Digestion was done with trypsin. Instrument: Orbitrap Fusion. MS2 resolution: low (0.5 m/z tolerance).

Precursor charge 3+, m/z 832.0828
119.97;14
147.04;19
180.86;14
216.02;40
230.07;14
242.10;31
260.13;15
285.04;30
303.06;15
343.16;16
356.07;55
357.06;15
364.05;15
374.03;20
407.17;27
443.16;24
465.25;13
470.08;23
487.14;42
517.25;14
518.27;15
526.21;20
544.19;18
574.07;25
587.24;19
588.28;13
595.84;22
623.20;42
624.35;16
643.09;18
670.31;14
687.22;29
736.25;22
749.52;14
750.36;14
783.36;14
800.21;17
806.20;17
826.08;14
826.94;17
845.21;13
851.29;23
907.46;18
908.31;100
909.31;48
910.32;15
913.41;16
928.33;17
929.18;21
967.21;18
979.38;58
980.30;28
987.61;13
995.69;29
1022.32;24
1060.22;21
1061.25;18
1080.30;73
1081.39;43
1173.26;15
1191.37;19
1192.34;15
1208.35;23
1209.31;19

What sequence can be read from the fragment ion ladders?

With a charge of 3+, the precursor at m/z 832.0828 amounts to 2493.227 Da as a neutral molecule.

y ladder as read from the C-terminus, with water plus a proton (19.018) as the base:
y1 147.04: +128.02 = K/Q
y2 260.13: +113.09 = L/I
y3 407.17: +147.04 = F
y5 623.20: +216.03 = a mass that would fit D + T, or E + S
y6 736.25: +113.05 = L/I
y7 851.29: +115.04 = D
y8 908.31: +57.02 = G
y9 979.38: +71.07 = A
y10 1080.30: +100.92 = T
y11 1208.35: +128.05 = K/Q
Last y ion to whole peptide (MH+): 1285.88 = a gap, left open

We read the b series from the N-terminus, starting from a proton (1.007):
b2 216.02: +215.01 = a mass that would fit K/Q + S, or N + T
b3 303.06: +87.04 = S
b4 374.03: +70.97 = A
b5 487.14: +113.11 = L/I
b6 544.19: +57.05 = G
b? 929.18: +384.99 = a gap, left open
b? 1060.22: +131.04 = M

b 1060.22 plus y 1208.35 differs from the neutral mass plus two protons by 226.67 = a mass that would fit A + R, or K/Q + V, or L/I + N

From these steps alone: {215.01}SALG{384.99}M{226.67}(K/Q)TAGDL{216.03}FL(K/Q). Read L as L or I.

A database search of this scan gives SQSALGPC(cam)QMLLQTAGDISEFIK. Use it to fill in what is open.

The gap of 215.01 is SQ, calculated 215.091.
The gap of 384.99 is PC(cam)Q, calculated 385.142.
The gap of 226.67 is LL, calculated 226.168.
The gap of 216.03 is SE, calculated 216.075.
Total: 2493.224 Da calculated, 2493.227 Da from the precursor.

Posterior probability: 0.99
Peak annotations: Imm-F 119.97, y1 147.04, b2 216.02, y2-H2O 242.10, y2 260.13, b3-H2O 285.04, b3 303.06, b4-H2O 356.07, b4-H2O+i 357.06, b4 374.03, y3 407.17, b5-NH3 470.08, b5 487.14, b6-H2O 526.21, b6 544.19, b11²⁺ 587.24, y11-H2O²⁺ 595.84, y5 623.20, y5+i 624.35, y6 736.25, y14²⁺ 783.36, precursor-H2O³⁺ 826.08, y7 851.29, y8 908.31, y8+i 909.31, b9 929.18, y9 979.38, y9+i 980.30, b10 1060.22, y10 1080.30, y10+i 1081.39, y11 1208.35, y11+i 1209.31